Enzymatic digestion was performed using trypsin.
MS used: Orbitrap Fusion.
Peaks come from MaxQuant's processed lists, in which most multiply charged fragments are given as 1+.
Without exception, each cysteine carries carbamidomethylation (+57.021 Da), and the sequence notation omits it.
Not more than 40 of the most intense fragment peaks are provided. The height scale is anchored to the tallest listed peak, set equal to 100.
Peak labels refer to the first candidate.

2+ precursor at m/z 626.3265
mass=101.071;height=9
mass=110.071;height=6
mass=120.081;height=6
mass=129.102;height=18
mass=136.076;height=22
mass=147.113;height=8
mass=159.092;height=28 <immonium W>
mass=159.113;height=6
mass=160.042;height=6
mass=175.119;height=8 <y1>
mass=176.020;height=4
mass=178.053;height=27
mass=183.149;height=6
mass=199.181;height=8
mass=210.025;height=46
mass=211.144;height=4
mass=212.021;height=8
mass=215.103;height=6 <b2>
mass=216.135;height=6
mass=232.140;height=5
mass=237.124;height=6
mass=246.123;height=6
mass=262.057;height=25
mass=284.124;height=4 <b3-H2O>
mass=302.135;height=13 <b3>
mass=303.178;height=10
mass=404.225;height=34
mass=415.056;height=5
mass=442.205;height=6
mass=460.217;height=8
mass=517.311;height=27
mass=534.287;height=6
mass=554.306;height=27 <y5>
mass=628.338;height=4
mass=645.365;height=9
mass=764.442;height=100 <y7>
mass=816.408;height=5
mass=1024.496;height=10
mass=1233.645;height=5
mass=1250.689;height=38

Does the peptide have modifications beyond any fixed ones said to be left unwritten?
No, there is none to report.

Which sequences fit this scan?
VDSWPLPANPR (0.99)